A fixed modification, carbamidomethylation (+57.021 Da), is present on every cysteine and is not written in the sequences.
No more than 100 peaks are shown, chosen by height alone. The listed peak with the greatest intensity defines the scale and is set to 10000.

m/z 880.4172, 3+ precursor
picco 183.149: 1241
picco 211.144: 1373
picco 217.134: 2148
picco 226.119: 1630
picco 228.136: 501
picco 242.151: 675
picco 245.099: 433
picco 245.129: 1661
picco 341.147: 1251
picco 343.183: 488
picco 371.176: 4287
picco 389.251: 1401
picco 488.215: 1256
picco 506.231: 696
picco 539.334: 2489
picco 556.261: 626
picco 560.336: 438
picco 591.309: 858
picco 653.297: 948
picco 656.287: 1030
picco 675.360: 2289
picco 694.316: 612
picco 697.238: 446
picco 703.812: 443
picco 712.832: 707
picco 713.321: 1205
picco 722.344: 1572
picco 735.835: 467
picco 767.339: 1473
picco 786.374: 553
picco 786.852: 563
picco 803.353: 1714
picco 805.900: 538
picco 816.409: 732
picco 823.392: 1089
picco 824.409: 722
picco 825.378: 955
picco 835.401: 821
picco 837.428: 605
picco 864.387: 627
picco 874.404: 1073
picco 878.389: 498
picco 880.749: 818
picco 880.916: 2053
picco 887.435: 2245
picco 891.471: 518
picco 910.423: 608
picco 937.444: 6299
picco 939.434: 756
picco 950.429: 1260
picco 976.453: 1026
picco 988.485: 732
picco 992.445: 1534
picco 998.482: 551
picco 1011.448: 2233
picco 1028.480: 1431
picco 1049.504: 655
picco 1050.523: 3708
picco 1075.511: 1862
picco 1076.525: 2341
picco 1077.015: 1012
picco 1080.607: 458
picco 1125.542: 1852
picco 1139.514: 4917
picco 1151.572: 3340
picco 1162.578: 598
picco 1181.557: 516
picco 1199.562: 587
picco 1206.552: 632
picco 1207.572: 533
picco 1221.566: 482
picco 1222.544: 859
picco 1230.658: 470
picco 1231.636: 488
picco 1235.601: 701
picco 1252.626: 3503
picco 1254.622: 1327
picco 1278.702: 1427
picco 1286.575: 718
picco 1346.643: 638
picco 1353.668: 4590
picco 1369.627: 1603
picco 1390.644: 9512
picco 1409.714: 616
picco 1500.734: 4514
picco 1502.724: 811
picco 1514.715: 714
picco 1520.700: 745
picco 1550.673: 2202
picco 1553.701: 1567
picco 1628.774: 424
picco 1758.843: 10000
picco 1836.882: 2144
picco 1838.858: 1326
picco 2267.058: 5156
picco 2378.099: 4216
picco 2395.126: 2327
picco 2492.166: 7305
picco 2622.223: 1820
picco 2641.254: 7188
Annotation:
y3 +NKK: 389.25
y5 +SD: 591.31
y6 +M: 722.34
y7 +T: 823.39
y8 +N: 937.44
y9 +I: 1050.52
y10 +T: 1151.57
y11 +T: 1252.63
y12 +T: 1353.67
y13 +F: 1500.73
y14 +Q: 1628.77
y16 +AH: 1836.88
y17^2 +D: 976.45
y19^2 +SL: 1076.53
y20 +D: 2267.06
y21 +Q: 2395.13
y22 +P: 2492.17
b2 +FP: 245.13
b4 +QD: 488.22
b7 +SLD: 803.35
b8 +A: 874.40
b9 +H: 1011.45
b9^2: 506.23
b10 +Q: 1139.51
b11 +F: 1286.58
b12^2 +T: 694.32
y11-17: 1235.60
y14-18^2: 805.90
y16-17^2: 910.42
y20-17^2: 1125.54
y21-17: 2378.10
b12-18: 1369.63
b13-18^2: 735.84
b14-18^2: 786.37
b14-17^2: 786.85
b17-18^2: 950.43
a2: 217.13
internal PQ: 226.12
internal IN: 228.14
internal PQD: 341.15
internal PQDSLD: 656.29
Potential peptides:
* FPQDSLDAHQFTTTINTMSDNKK (0.99)
Elemental formula: C113H175N31O40S
Mass error: -1.3 ppm
Share of listed intensity explained: 50%

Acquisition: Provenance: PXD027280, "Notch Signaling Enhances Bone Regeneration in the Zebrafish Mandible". Sample source (organism): Danio rerio. Sample details: material: regenerating mandible tissue. Digestion of the proteins employed trypsin. Spectra from Q Exactive HF. The software merged each recognised isotope cluster into one peak at charge 1.